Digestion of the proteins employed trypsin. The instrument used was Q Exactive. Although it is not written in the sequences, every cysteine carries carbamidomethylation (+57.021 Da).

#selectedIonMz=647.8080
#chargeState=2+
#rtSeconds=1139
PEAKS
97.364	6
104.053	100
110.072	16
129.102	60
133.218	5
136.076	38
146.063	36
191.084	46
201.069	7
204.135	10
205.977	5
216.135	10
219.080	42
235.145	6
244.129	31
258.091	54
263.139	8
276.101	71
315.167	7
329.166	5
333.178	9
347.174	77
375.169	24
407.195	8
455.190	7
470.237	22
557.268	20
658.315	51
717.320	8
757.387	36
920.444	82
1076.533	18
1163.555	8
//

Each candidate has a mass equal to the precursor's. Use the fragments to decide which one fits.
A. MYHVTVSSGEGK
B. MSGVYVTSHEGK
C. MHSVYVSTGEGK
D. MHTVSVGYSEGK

Result: B, MSGVYVTSHEGK. Counting the matched b and y ions gives 3 for A, 12 for B, 4 for C and 3 for D.

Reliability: very strong
Ion assignments:
mz,ion
104.053,imm M
110.072,imm H
129.102,y1-H2O
136.076,imm Y
191.084,a2
201.069,b2-H2O
204.135,y2
219.080,b2
235.145,int. VY-CO
244.129,int. SGV
258.091,b3-H2O
263.139,int. VY
276.101,b3
315.167,y3-H2O
333.178,y3
347.174,a4
375.169,b4
407.195,int. SGVY
455.190,int. TSHE
470.237,y4
557.268,y5
658.315,y6
757.387,y7
920.444,y8
1076.533,y10
1163.555,y11